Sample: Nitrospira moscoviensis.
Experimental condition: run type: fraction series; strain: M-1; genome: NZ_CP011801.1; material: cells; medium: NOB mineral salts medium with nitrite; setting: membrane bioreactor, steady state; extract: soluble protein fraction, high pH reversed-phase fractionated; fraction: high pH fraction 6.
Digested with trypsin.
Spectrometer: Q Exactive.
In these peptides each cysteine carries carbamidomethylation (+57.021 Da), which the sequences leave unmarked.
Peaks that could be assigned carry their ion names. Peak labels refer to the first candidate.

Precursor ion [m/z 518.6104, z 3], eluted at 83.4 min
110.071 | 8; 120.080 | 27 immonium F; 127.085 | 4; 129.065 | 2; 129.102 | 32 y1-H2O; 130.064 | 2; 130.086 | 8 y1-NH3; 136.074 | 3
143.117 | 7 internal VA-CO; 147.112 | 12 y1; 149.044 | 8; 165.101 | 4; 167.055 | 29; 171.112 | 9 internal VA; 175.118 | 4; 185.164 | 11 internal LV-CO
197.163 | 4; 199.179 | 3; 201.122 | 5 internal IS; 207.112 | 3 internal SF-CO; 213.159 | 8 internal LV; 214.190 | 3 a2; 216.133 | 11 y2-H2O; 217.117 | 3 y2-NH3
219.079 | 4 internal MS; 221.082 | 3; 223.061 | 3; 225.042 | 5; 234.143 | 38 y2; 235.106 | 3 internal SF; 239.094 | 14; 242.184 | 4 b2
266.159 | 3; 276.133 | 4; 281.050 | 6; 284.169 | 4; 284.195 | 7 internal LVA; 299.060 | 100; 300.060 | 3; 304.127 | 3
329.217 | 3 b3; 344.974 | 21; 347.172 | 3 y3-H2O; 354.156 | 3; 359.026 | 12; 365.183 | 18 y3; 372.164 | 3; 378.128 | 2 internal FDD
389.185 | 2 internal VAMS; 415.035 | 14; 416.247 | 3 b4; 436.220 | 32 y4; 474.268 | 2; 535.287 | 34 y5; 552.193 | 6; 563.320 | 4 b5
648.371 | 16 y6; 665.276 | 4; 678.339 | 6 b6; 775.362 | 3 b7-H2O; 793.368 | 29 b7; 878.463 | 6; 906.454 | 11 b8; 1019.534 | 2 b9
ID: KISSFDDLLVAMSK 99%
Formula: C69H116N16O22S
Precursor mass error: -5.0 ppm
Bonds covered: 12 of 13
Source protein: Putative Deoxyhypusine synthase (NITMOv2_4302, A0A0K2GII3)
Protein's organism: Nitrospira moscoviensis
Neutral mass: 1552.809 Da
Order not shown by the fragments: K1-I2